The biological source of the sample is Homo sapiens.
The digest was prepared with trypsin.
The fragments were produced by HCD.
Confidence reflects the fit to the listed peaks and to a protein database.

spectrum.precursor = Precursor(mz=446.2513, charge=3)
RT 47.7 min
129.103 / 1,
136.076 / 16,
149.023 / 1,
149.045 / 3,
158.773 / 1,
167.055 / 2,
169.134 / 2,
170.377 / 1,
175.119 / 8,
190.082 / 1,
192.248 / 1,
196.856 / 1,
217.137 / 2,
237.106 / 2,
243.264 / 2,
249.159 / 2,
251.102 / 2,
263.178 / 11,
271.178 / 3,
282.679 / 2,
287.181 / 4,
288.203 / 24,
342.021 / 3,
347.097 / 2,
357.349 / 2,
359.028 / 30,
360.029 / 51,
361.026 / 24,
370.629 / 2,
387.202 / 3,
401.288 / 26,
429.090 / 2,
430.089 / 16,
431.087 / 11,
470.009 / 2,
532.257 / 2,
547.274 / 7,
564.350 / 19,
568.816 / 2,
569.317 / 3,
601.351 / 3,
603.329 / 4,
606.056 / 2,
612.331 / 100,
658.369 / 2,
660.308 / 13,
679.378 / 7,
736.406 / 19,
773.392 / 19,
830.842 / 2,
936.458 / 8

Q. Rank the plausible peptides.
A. ISRLMGDYLLR
How sure: 0.99
Other possibilities: none close

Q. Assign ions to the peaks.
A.
mz,ion
136.076,immonium Y
175.119,y1
271.178,y2-NH3
282.679,y4(2+)
288.203,y2
387.202,b7(2+)
401.288,y3
564.350,y4
568.816,y9(2+)
569.317,y9(2+) isotope
601.351,b5
603.329,y10-H2O(2+)
612.331,y10(2+)
658.369,b6
679.378,y5
736.406,y6
773.392,b7
936.458,b8

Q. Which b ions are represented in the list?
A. b5, b6, b7 and b8.

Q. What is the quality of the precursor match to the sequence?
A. From the calculated m/z, 446.2517, an error of -0.9 ppm follows.

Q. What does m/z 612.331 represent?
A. m/z 612.331, ion y10(2+), the last 10 residues (SRLMGDYLLR), charge 2+.